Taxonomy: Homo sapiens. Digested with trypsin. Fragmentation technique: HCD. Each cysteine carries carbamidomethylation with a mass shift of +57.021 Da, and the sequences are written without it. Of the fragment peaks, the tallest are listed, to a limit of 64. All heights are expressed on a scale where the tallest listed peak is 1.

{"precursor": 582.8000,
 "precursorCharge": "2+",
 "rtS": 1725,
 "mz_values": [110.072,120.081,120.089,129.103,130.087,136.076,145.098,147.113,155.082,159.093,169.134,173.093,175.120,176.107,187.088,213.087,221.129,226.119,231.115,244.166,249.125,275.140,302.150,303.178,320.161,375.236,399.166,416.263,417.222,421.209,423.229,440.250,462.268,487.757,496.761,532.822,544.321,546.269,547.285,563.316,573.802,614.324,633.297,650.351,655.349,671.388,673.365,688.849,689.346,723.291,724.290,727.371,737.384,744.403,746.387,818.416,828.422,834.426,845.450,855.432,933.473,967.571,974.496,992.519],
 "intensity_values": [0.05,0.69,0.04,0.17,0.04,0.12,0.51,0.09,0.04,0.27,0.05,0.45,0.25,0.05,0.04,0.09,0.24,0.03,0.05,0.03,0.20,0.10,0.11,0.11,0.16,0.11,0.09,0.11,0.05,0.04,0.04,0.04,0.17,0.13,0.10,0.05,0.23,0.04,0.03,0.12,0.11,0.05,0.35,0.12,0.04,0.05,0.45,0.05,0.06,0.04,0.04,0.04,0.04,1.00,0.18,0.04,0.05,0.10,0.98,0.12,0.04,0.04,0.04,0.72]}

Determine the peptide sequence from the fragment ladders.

The precursor appears at m/z 582.8000 with charge 2+; its neutral mass is 1163.585 Da.

Reading from the C-terminal end, the y series starts at water plus a proton (19.018):
y1 175.120: +156.102 = R
y2 303.178: +128.058 = Q
y3 416.263: +113.085 = L/I
y4 544.321: +128.058 = Q
y5 673.365: +129.044 = E
y6 744.403: +71.038 = A
y7 845.450: +101.047 = T
y8 992.519: +147.069 = F
From the final y ion to the full peptide (MH+): 172.07 = a gap that fits A + T (order open)

The b series goes from the N-terminus, and its starting value is a proton (1.007):
b2 173.093: +172.086 = a gap that fits A + T (order open)
b3 320.161: +147.068 = F
b4 421.209: +101.048 = T

These steps get as far as [172.086 Da]FTAEQLQR, leaving the gaps open. L is written for L/I.

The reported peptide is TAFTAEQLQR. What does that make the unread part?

The gap of 172.086 is TA, calculated 172.085.
Calculated mass 1163.593 Da; observed 1163.585 Da.

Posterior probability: 90%
Peak assignments: y6 = 744.40 | y7 = 845.45 | y8 = 992.52 | immonium F = 120.08 | a2 = 145.10 | b2 = 173.09 | y5 = 673.37 | y1 = 175.12 | int. FT-CO = 221.13 | y4 = 544.32 | int. FT = 249.13 | b3 = 320.16 | y8-H2O^2+ = 487.76 | y2 = 303.18 | y3 = 416.26 | prec-H2O^2+ = 573.80 | b3-H2O = 302.15 | y8^2+ = 496.76 | int. FT-H2O = 231.12 | y7-NH3 = 828.42 | b2-H2O = 155.08 | b4 = 421.21 | y6-NH3 = 727.37 | y7^2+ = 423.23 | y5-H2O = 655.35